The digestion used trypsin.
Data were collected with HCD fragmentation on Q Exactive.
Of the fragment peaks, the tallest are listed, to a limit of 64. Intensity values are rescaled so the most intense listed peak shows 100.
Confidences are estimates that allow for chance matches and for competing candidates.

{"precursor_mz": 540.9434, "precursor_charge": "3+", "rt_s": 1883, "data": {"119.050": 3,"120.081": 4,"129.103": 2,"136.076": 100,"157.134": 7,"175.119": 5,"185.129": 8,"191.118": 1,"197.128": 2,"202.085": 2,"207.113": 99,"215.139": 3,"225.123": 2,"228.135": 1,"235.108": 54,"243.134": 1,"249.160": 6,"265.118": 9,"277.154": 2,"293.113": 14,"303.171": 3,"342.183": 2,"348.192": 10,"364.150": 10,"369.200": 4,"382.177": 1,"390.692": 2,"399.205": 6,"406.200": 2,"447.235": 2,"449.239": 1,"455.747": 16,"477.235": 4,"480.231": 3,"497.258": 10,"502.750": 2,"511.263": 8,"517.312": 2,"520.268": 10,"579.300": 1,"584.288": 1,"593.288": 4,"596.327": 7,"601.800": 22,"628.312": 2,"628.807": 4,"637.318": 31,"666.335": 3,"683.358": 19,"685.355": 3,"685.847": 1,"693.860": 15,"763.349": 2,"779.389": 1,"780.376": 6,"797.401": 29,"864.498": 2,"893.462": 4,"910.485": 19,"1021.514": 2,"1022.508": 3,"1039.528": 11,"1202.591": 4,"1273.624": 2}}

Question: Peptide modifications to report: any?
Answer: Yes. Reportable: carbamidomethylation on H12.

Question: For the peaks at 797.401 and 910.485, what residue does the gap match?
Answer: Observed difference: 113.084. Matching residue: leucine or isoleucine (L/I). Residue mass: 113.084.

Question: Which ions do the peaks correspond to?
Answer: 175.119 = y1, 369.200 = y2, 497.258 = y3, 596.327 = y4, 683.358 = y5, 342.183 = y5 2+, 797.401 = y6, 399.205 = y6 2+, 910.485 = y7, 455.747 = y7 2+, 1039.528 = y8, 520.268 = y8 2+, 1202.591 = y9, 601.800 = y9 2+, 1273.624 = y10, 637.318 = y10 2+, 693.860 = y11 2+, 235.108 = b2, 348.192 = b3, 480.231 = y3-NH3, 579.300 = y4-NH3, 666.335 = y5-NH3, 779.389 = y6-H2O, 780.376 = y6-NH3, 390.692 = y6-NH3 2+, 893.462 = y7-NH3, 447.235 = y7-NH3 2+, 1021.514 = y8-H2O, 1022.508 = y8-NH3, 511.263 = y8-H2O 2+, 593.288 = y9-NH3 2+, 628.312 = y10-H2O 2+, 628.807 = y10-NH3 2+, 207.113 = a2, 157.134 = int IA-CO, 185.129 = int IA, 215.139 = int EL-CO, 225.123 = int EL-H2O, 228.135 = int LN, 243.134 = int EL, 249.160 = int YI-CO, 265.118 = int YE-CO, 277.154 = int YI, 293.113 = int YE, 364.150 = int AYE, 406.200 = int YEL, 477.235 = int IAYE, 136.076 = imm Y

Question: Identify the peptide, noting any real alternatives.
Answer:
1. AYIAYELNSVQH(cam)R, probability 0.90

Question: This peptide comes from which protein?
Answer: Acetyl-CoA carboxylase 1 (ACACA, Q13085), residues 1157 to 1169.

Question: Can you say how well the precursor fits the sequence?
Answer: Calculated m/z 540.9425 implies an error of +1.7 ppm.

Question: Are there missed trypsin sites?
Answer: Missed cleavages: none.

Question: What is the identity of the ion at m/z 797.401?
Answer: The peak at m/z 797.401 belongs to y6, i.e. the last 6 residues (NSVQHR), charge 1+.